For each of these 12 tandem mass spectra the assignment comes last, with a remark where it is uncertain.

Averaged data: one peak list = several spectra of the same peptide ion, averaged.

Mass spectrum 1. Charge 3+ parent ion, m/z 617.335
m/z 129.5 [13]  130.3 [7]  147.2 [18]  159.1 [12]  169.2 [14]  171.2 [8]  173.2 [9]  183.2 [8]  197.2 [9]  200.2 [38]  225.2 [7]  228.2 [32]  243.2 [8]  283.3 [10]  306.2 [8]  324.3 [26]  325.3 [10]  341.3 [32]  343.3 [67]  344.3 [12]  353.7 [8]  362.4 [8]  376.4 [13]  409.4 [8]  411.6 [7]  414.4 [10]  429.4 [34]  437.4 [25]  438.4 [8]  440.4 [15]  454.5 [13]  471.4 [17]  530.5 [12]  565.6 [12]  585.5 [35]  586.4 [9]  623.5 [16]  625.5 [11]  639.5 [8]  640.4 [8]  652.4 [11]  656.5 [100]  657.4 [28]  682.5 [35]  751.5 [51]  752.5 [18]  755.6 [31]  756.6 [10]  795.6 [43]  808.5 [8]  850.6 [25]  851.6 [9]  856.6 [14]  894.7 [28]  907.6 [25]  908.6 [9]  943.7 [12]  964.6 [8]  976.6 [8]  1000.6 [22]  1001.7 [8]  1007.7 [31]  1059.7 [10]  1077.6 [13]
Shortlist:
1. VSHIWQVGSTVANGAPVK [firm, 99%]
Residues whose order the peaks leave open: V1-H3, P16-V17
Annotated peaks: {"147.2": "y1", "159.1": "Imm-W", "169.2": "b2-H2O", "228.2": "y2-H2O", "306.2": "b3-H2O", "324.3": "b3", "343.3": "y3", "376.4": "b6++", "409.4": "a4", "414.4": "y4", "437.4": "b4", "438.4": "b4 iso1", "454.5": "b8++ or y5-NH3", "471.4": "y5", "585.5": "y6", "586.4": "y6 iso1", "623.5": "b5", "639.5": "y7-NH3", "656.5": "y7", "657.4": "y7 iso1", "751.5": "b6", "752.5": "b6 iso1", "755.6": "y8", "756.6": "y8 iso1", "850.6": "b7", "851.6": "b7 iso1", "856.6": "y9", "907.6": "b8", "908.6": "b8 iso1", "943.7": "y10", "976.6": "b9-H2O", "1000.6": "y11", "1001.7": "y11 iso1", "1077.6": "b10-H2O"}

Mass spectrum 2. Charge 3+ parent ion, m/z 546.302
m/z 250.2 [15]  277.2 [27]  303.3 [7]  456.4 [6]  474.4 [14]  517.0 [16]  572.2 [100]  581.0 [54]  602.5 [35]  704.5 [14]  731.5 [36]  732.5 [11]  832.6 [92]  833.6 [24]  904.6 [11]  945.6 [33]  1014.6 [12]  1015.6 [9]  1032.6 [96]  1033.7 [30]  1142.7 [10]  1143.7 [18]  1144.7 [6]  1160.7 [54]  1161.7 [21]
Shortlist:
1. YITVQSLTEEGLRK [firm, 99%]
Residues whose order the peaks leave open: Y1-I2, T3-V4, E10-L12, R13-K14
Annotated peaks: {"277.2": "b2", "303.3": "y2", "456.4": "y4-NH3", "517.0": "y9++", "581.0": "y10++", "602.5": "y5", "731.5": "y6", "732.5": "y6 iso1", "832.6": "y7", "833.6": "y7 iso1", "945.6": "y8", "1014.6": "y9-H2O", "1015.6": "y9-H2O iso1", "1032.6": "y9", "1033.7": "y9 iso1", "1142.7": "y10-H2O", "1143.7": "y10-NH3", "1144.7": "y10-NH3 iso1", "1160.7": "y10", "1161.7": "y10 iso1"}

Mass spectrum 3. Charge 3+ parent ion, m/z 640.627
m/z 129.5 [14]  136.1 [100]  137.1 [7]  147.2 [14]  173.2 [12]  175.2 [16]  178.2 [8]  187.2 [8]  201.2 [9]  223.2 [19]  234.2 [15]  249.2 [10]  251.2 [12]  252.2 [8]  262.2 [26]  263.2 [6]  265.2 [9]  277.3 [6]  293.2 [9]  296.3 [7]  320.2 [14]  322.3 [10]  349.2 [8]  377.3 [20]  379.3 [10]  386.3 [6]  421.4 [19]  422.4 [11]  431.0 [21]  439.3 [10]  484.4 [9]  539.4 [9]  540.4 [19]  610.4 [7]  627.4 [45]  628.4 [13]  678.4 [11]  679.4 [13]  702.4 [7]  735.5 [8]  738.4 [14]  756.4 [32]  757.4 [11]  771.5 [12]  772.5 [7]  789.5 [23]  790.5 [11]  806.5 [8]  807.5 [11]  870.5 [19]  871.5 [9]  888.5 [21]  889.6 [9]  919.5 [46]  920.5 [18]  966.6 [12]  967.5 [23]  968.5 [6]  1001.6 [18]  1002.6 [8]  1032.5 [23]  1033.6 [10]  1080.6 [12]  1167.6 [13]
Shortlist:
1. YSSIHNSVLYESYDDK [firm, 99%]
Residues whose order the peaks leave open: Y1-S2, S3-I4, H5-N6
Annotated peaks: {"136.1": "Imm-Y", "147.2": "y1", "223.2": "a2", "251.2": "b2", "262.2": "y2", "320.2": "b3-H2O", "377.3": "y3", "386.3": "b7-H2O++", "540.4": "y4", "627.4": "y5", "628.4": "y5 iso1", "702.4": "b6", "735.5": "y12++", "738.4": "y6-H2O", "756.4": "y6", "757.4": "y6 iso1", "771.5": "b7-H2O", "789.5": "b7", "790.5": "b7 iso1", "888.5": "b8", "889.6": "b8 iso1", "919.5": "y7", "920.5": "y7 iso1", "1001.6": "b9", "1002.6": "b9 iso1", "1032.5": "y8", "1033.6": "y8 iso1"}

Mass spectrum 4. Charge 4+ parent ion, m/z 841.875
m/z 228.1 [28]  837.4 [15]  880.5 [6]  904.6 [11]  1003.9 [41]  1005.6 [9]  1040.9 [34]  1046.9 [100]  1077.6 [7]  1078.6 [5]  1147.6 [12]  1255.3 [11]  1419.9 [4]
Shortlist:
1. VQEAVEAESHAQEEEAAASNHAAAEEEDERK [good, 90%]
Residues whose order the peaks leave open: V1-Q2, A4-V5, E6-A7, S9-A17, A18-N20, A24-K31
Annotated peaks: {"228.1": "b2", "880.5": "y24+++", "904.6": "b17++", "1003.9": "y28+++", "1005.6": "y8", "1040.9": "b20++", "1046.9": "y29+++", "1147.6": "y10", "1255.3": "y23++", "1419.9": "y26++"}

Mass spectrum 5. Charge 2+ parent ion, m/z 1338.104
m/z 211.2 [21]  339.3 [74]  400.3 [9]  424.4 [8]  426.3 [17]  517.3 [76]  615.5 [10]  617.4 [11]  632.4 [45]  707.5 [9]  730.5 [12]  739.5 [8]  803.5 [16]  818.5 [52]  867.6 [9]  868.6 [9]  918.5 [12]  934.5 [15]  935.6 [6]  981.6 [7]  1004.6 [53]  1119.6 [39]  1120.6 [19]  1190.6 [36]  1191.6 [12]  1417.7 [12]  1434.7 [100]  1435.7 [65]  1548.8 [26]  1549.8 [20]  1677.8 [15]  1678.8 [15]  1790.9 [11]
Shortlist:
1. WSWSPLQLENPFADADADDGQGAGK [good, 90%]
Residues whose order the peaks leave open: W1-Q7, P11-F12, A15-D16, A17-D18, G20-K25
Annotated peaks: {"517.3": "y6", "615.5": "y7-NH3", "632.4": "y7", "730.5": "y8-NH3", "739.5": "b6-H2O", "818.5": "y9", "867.6": "b7-H2O", "981.6": "b8-NH3", "1004.6": "y11", "1119.6": "y12", "1120.6": "y12 iso1", "1190.6": "y13", "1191.6": "y13 iso1", "1417.7": "y15-NH3", "1434.7": "y15", "1435.7": "y15 iso1", "1548.8": "y16", "1549.8": "y16 iso1", "1677.8": "y17", "1678.8": "y17 iso1", "1790.9": "y18"}

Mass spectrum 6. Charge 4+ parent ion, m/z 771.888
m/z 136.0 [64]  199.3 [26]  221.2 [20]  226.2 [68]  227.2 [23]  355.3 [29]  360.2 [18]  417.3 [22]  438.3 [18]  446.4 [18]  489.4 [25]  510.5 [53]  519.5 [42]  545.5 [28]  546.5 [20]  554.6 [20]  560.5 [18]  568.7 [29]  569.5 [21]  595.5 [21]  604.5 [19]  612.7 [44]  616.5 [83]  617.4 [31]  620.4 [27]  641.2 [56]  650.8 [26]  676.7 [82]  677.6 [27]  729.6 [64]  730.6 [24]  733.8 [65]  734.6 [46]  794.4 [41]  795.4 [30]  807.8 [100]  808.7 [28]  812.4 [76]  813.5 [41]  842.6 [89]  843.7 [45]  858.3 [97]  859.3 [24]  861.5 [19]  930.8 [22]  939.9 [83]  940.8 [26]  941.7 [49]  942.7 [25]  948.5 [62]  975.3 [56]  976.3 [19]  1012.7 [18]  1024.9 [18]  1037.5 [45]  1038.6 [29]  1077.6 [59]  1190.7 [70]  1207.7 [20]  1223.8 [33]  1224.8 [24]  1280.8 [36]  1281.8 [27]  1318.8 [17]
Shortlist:
1. WNHSEGTPQVAYTFDAGPNAVLIAQNRK [firm, 99%]
Residues whose order the peaks leave open: W1-H3, S4-T7, P8-Q9, P18-N19, N26-K28
Annotated peaks: {"136.0": "Imm-Y", "417.3": "y3", "438.3": "b3", "519.5": "b9++", "545.5": "y4", "604.5": "b11++", "612.7": "y11++", "616.5": "y5", "617.4": "y5 iso1", "641.2": "y12++", "676.7": "y13++", "729.6": "y6", "730.6": "y6 iso1", "733.8": "y14++", "794.4": "b7-H2O", "807.8": "y15++", "812.4": "b7", "813.5": "b7 iso1", "842.6": "y7", "843.7": "y7 iso1", "858.3": "y16++", "939.9": "y17++", "941.7": "y8", "942.7": "y8 iso1", "975.3": "y18++", "1012.7": "y9", "1024.9": "y19++", "1037.5": "b9", "1038.6": "b9 iso1", "1207.7": "b11", "1223.8": "y11", "1224.8": "y11 iso1", "1280.8": "y12", "1281.8": "y12 iso1"}

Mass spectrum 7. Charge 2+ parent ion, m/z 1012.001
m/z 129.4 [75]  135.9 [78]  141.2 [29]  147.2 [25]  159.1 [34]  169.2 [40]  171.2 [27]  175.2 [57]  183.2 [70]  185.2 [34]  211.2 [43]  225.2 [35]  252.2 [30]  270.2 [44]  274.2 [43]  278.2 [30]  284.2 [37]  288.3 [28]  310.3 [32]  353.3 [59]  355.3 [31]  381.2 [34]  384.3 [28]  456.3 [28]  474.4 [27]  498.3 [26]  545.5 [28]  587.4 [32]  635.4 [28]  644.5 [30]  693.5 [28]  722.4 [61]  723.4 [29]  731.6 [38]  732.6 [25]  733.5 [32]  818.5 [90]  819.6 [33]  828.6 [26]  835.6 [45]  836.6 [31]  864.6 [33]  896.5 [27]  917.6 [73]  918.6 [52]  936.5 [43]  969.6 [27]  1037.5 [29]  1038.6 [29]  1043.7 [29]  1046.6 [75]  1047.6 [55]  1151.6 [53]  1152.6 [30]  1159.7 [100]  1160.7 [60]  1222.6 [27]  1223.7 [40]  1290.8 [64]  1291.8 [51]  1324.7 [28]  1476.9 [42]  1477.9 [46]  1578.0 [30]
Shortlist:
1. YNPATWMLEVSSVAAEVR [firm, 99%]
Residues whose order the peaks leave open: Y1-N2, P3-A4, A15-E16
Annotated peaks: {"159.1": "Imm-W", "175.2": "y1", "274.2": "y2", "278.2": "b2", "456.3": "y4-H2O", "474.4": "y4", "545.5": "y5", "644.5": "y6", "731.6": "y7", "733.5": "b6", "818.5": "y8", "819.6": "y8 iso1", "864.6": "b7", "917.6": "y9", "918.6": "y9 iso1", "1046.6": "y10", "1047.6": "y10 iso1", "1159.7": "y11", "1160.7": "y11 iso1", "1290.8": "y12", "1291.8": "y12 iso1", "1476.9": "y13", "1477.9": "y13 iso1", "1578.0": "y14"}

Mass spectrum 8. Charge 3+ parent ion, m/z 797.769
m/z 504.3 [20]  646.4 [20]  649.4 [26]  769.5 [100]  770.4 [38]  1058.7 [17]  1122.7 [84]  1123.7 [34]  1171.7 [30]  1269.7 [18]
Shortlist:
1. VVEEPKPS(ph)PLLPQQPVVVVEK [tentative, 60%]
2. something unlisted [tentative, 40%]
Annotated peaks: {"504.3": "y9-H2O++", "769.5": "y7", "770.4": "y7 iso1", "1058.7": "b19++ or b10-H3PO4", "1122.7": "y10", "1123.7": "y10 iso1", "1171.7": "b11-H3PO4", "1269.7": "b11"}

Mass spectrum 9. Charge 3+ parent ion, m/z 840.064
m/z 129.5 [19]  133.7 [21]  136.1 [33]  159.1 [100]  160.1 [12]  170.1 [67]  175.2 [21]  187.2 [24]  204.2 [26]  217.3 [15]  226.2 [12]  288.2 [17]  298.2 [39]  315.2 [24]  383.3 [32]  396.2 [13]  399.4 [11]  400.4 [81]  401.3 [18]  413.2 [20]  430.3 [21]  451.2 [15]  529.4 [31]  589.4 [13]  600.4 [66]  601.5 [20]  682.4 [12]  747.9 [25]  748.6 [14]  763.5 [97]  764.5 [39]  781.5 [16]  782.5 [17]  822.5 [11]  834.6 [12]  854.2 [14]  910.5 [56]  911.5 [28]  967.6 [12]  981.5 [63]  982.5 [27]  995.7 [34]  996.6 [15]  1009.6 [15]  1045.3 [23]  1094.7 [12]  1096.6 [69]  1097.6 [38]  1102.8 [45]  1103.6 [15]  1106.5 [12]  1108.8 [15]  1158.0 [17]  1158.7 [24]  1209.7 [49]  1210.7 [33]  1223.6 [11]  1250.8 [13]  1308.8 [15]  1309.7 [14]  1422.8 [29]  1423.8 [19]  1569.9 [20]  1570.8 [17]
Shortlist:
1. WQDVGPEHFNVLDAFYAEPQR [firm, 99%]
Residues whose order the peaks leave open: W1-Q2, V4-E7, F9-N10, L12-D13, A17-E18
Annotated peaks: {"136.1": "Imm-Y", "159.1": "Imm-W", "175.2": "y1", "298.2": "b2-NH3", "315.2": "b2", "383.3": "y3-NH3", "400.4": "y3", "401.3": "y3 iso1", "413.2": "b3-NH3", "430.3": "b3", "529.4": "y4 or b4", "600.4": "y5", "601.5": "y5 iso1", "763.5": "y6", "764.5": "y6 iso1", "854.2": "y14++", "910.5": "y7", "911.5": "y7 iso1", "981.5": "y8", "982.5": "y8 iso1", "995.7": "y17++ or b17++", "1045.3": "y18++", "1096.6": "y9 or b9", "1102.8": "y19++", "1108.8": "b19++", "1209.7": "y10", "1308.8": "y11", "1422.8": "y12 or b12", "1569.9": "y13", "1570.8": "y13 iso1"}

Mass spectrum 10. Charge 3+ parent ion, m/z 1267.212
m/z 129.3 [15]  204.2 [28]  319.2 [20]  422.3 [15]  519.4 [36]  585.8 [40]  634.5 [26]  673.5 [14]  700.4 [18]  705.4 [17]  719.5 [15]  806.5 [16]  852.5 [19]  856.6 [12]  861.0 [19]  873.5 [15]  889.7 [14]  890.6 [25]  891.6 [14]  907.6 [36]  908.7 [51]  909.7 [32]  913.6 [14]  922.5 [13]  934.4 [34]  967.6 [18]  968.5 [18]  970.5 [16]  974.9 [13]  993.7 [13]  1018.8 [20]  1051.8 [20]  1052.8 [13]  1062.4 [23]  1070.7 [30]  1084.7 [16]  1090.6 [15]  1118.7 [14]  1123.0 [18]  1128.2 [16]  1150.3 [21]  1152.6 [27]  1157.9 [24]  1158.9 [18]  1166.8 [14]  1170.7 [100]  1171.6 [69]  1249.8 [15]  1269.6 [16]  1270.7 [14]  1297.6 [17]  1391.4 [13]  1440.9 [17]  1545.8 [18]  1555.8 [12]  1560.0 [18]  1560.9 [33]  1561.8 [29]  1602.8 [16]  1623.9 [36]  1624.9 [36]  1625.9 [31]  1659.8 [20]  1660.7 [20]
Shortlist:
1. YGFEHATQAC(cam)C(cam)GYGGPPLN(deam)YDGNVPC(cam)GHTVSLDGK [good, 85%]
2. YGFEHATQAC(cam)C(cam)GYGGPPLNYDGN(deam)VPC(cam)GHTVSLDGK [speculative, 5%]
3. YGFEHATQ(deam)AC(cam)C(cam)GYGGPPLNYDGNVPC(cam)GHTVSLDGK [speculative, 5%]
The peaks do not settle the modification site.
Residues whose order the peaks leave open: Y1-H5, A9-Y13, P16-Y20, G22-N23, P25-C26, T29-V30, S31-L32, G34-K35
Annotated peaks (top candidate): {"204.2": "y2", "319.2": "y3", "519.4": "y5", "585.8": "y11++", "634.5": "b5", "705.4": "b6", "719.5": "y7", "806.5": "b7", "856.6": "y8", "908.7": "y17-H2O++", "913.6": "y9", "934.4": "b8", "1070.7": "y20++", "1090.6": "y21-H2O++", "1123.0": "b20++", "1128.2": "y22++", "1152.6": "y11-H2O", "1170.7": "y11", "1171.6": "y11 iso1", "1269.6": "y12", "1270.7": "y12 iso1", "1297.6": "a11", "1440.9": "y14", "1545.8": "b13", "1555.8": "y15", "1602.8": "b14", "1659.8": "b15", "1660.7": "b15 iso1"}

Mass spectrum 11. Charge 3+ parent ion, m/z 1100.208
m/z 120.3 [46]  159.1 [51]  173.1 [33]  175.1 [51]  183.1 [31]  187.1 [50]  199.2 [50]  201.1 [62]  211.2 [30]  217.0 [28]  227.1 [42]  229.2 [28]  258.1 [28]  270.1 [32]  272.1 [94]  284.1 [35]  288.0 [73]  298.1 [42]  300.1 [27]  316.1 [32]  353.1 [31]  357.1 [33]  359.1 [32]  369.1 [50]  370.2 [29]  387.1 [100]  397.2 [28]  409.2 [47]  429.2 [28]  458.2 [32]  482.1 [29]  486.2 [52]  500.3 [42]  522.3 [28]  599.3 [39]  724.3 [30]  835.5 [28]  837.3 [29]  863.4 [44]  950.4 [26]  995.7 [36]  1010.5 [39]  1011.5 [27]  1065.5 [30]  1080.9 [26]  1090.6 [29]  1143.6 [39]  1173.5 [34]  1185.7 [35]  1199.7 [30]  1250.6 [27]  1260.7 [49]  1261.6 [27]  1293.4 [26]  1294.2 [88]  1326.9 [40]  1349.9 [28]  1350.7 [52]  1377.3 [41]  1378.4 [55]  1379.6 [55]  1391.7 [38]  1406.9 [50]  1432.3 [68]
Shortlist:
1. VSEAVILSTLSYQ(deam)EAWEMSYFGANVLHPR [firm, 99%]
Residues whose order the peaks leave open: V1-S2, T9-L10, S11-E17, G22-V25
Annotated peaks: {"159.1": "Imm-W", "175.1": "y1", "187.1": "b2", "272.1": "y2", "288.0": "a3", "298.1": "b3-H2O", "300.1": "b6++", "316.1": "b3", "369.1": "b4-H2O", "387.1": "b4", "409.2": "y3", "486.2": "b5", "522.3": "y4", "599.3": "b6", "863.4": "y8", "1010.5": "y9", "1011.5": "y9 iso1", "1143.6": "y19++", "1173.5": "y10", "1250.6": "y21++", "1260.7": "y11", "1261.6": "y11 iso1", "1294.2": "y22++", "1350.7": "y23++", "1391.7": "y12"}

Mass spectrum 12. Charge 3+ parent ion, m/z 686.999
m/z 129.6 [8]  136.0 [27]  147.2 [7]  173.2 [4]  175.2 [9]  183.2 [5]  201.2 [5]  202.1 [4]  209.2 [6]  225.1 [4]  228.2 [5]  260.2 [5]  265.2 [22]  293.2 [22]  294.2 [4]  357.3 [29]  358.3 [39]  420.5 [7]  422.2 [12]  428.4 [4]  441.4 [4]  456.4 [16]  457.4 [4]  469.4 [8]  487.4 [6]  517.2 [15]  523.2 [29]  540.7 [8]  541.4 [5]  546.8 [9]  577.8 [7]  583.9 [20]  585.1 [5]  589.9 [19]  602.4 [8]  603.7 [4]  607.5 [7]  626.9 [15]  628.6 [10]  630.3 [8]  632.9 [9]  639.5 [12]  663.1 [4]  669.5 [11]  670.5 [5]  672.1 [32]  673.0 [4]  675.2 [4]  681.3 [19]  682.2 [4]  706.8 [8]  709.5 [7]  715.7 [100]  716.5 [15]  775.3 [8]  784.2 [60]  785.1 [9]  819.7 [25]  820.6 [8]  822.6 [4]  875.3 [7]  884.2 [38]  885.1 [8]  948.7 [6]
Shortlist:
1. YEEAHSSSLSEINRPPSR [firm, 99%]
Residues whose order the peaks leave open: S8-E11, I12-R14, P15-S17
Annotated peaks: {"136.0": "Imm-Y", "175.2": "y1", "265.2": "a2", "293.2": "b2", "420.5": "y7++", "422.2": "b3", "456.4": "y4", "457.4": "y4 iso1", "523.2": "y14+++", "589.9": "y16+++", "628.6": "y11++", "630.3": "b5", "632.9": "y17+++", "672.1": "y12++", "681.3": "precursor-H2O+++", "715.7": "y13++", "784.2": "y14++", "819.7": "y15++", "822.6": "y7-NH3", "884.2": "y16++", "948.7": "y17++"}

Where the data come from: Sample from Zea mays. Fragmentation used: HCD. Expect fragment mass errors of up to 0.5 m/z.